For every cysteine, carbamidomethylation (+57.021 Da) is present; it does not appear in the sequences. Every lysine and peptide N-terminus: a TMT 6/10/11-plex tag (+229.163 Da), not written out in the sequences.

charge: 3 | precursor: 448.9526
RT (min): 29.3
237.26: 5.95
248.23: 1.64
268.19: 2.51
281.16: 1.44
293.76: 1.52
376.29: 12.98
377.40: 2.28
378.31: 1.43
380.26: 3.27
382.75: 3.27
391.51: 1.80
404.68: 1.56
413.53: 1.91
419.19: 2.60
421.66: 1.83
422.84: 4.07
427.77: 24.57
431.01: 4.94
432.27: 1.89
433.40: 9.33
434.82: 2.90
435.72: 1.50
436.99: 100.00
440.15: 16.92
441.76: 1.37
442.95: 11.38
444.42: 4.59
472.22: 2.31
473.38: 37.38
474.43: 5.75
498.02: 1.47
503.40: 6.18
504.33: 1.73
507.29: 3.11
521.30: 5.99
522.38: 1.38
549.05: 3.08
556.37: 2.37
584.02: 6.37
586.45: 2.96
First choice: MLRELPK, strong, 95%
Modified residues: only the fixed ones
Bonds covered: 3 of 6
Protein: PDZ domain-containing protein GIPC3 (GIPC3, Q8TF64)
Protein positions: 176-182
Measured neutral mass: 1343.836 Da
Order not shown by the fragments: M1-E4
Peak identities: b5^2 at 436.99; y2 at 473.38; y1 at 376.29; parent-18^3 at 442.95; b4^2 at 380.26; y3 at 586.45; y1 M+1 at 377.40

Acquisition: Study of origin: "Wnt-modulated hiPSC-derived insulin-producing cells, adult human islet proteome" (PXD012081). Source organism: Homo sapiens. Sample details: run type: fraction series; material: hiPSC-derived pancreatic endocrine cells and adult pancreatic islets (mixed in TMT pool); extract: basic pH reversed-phase peptide fraction. Digestion: trypsin. The fragmentation method was CID, and the measurements were made on Orbitrap Fusion. Low-resolution MS/MS; allow 0.5 m/z on fragment masses.